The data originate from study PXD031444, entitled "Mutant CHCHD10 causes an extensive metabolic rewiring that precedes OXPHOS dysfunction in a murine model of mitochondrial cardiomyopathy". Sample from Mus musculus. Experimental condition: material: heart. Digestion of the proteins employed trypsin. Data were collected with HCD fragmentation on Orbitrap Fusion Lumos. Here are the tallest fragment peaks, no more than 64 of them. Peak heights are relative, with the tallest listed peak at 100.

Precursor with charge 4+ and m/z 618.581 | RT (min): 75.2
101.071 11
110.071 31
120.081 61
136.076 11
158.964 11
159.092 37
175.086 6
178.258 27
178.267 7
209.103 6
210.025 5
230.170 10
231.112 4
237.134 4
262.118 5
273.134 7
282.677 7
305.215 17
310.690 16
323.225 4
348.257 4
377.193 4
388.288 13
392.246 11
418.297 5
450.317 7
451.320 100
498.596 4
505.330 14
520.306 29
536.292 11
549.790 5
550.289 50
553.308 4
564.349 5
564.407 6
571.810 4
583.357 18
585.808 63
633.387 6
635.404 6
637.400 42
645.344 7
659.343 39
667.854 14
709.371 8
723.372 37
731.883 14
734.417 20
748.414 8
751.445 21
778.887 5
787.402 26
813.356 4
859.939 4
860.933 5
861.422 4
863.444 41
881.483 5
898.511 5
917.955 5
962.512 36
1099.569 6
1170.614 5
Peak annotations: imm Q = 101.07, imm H = 110.07, imm F = 120.08, imm W = 159.09, int HA = 209.10, int VH = 237.13, int FN = 262.12, intact tag = 305.22, y2-17^2+ = 310.69, b1 = 392.25, y1 = 451.32, b2 = 520.31, b7^2+ = 550.29, b8^2+ = 585.81, b3 = 633.39, y2 = 637.40, b9^2+ = 659.34, b10^2+ = 723.37, y3-17 = 734.42, b4 = 748.41, y3 = 751.45, b11-17^2+ = 778.89, b11^2+ = 787.40, b12^2+ = 860.93, b5 = 863.44, y4-17 = 881.48, y4 = 898.51, b13^2+ = 917.96, b6 = 962.51, b7 = 1099.57, b8 = 1170.61
Best match: [+304.2071]-SQLDDVHAFQQFNWK[+304.2071] (99%)
Modifications: a TMTpro tag on the N-terminus and a TMTpro tag on K15
Molecular formula: C101[13C]14H169N25[15N]4O31
Theoretical neutral mass: 2470.2890 Da
Bond coverage: 14 of 14
Taxon: Mus musculus
Precursor neutral mass: 2470.295 Da
Residues the ladder does not order: none